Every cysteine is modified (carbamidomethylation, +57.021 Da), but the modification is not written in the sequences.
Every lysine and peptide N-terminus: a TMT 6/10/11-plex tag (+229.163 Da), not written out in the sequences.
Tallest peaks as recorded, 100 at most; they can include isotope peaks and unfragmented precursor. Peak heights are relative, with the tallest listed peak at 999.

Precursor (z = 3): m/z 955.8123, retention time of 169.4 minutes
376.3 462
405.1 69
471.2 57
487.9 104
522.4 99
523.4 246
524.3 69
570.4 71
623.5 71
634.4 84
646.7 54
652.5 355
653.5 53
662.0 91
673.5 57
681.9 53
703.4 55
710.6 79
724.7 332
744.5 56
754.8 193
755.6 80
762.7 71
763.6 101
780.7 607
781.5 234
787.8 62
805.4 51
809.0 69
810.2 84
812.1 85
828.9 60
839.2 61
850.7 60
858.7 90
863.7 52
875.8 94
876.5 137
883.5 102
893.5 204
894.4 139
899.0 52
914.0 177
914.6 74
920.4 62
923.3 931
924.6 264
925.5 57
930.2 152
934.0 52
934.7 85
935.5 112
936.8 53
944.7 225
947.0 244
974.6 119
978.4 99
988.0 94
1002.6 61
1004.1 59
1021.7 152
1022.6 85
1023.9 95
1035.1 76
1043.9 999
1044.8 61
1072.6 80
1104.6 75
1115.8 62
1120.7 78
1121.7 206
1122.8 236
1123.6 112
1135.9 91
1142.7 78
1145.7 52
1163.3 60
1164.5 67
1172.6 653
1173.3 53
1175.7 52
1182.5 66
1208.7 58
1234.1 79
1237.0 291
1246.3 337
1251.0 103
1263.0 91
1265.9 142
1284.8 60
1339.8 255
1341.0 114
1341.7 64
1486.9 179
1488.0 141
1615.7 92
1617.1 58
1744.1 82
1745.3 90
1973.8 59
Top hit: IEGGSSN[Deamidated]VFSMFEQTQIQEFK
Estimated probability: 0.90
Modifications: deamidation on N7
Elemental formula: C122[13C]8H199N27[15N]2O41S
Backbone bonds with an ion: 14 of 20
Precursor neutral mass: 2864.415 Da
Stretches of unproven order: I1-S5, S6-V8
Fragment assignments: 376.3 is y1, 487.9 is b8^2, 523.4 is y2, 524.3 is y2 13C, 634.4 is y3-H2O, 652.5 is y3, 653.5 is y3 13C, 673.5 is b5, 763.6 is y4-NH3, 780.7 is y4, 781.5 is y4 13C, 876.5 is y5-NH3, 893.5 is y5, 894.4 is y5 13C, 914.0 is b15-H2O^2, 923.3 is b15^2, 947.0 is y13^2, 974.6 is b8, 1021.7 is y6, 1022.6 is y6 13C, 1043.9 is b17^2, 1104.6 is b9-NH3, 1121.7 is b9, 1122.8 is y7, 1123.6 is y7 13C, 1163.3 is b19-H2O^2, 1208.7 is b10, 1251.0 is y8, 1339.8 is b11, 1486.9 is b12, 1488.0 is b12 13C

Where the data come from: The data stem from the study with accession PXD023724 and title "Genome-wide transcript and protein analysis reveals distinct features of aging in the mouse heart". Sample source (organism): Mus musculus. Conditions of this sample: strain: Diversity Outbred; material: heart; mixed in run: 10 mice of ages 6, 12 and 18 months, both sexes. Proteolysis was carried out with trypsin. The fragmentation method was CID, and the measurements were made on Orbitrap Fusion. Expect fragment mass errors of up to 0.5 m/z.